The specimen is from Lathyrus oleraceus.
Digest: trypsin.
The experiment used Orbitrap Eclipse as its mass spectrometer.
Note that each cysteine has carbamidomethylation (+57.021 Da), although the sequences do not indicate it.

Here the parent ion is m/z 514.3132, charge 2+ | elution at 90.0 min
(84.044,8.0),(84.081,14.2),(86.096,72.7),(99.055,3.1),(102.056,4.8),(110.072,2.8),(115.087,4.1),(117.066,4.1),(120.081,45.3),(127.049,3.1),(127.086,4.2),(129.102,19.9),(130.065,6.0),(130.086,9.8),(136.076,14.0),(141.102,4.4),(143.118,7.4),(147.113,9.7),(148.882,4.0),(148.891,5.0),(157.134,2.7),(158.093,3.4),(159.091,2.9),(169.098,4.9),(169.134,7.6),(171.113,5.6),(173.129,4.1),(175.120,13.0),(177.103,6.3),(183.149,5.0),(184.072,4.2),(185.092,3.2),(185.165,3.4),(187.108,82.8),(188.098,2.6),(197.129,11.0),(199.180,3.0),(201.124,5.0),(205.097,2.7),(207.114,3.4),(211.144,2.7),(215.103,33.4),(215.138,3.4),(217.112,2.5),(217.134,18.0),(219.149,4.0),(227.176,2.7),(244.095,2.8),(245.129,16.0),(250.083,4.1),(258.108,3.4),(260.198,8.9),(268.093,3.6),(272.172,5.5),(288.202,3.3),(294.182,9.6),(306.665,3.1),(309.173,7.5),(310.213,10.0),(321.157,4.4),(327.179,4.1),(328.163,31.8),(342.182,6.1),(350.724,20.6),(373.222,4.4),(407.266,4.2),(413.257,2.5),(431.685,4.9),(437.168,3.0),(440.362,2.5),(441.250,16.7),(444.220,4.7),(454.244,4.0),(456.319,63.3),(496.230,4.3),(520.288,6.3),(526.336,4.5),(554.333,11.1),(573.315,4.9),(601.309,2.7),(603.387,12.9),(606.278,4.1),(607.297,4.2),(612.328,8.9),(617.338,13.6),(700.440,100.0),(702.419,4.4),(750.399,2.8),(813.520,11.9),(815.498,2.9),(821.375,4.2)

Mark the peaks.
147.11: y1, 260.20: y2, 456.32: y4, 603.39: y5, 700.44: y6, 350.72: y6++, 813.52: y7, 407.27: y7++, 215.10: b2, 129.10: y1-H2O, 130.09: y1-NH3, 187.11: a2, 169.13: int PV-CO, 183.15: int IP-CO, 197.13: int PV, 211.14: int IP, 217.13: int PF-CO, 245.13: int PF, 310.21: int VIP, 342.18: int PFP, 441.25: int PFPV, 554.33: int PFPVL, 84.08: Imm-K-NH3, 86.10: Imm-L/I, 120.08: Imm-F

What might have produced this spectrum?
{"DVIPFPVLK": 0.99}

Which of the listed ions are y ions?
y1, y2, y4, y5, y6 and y7.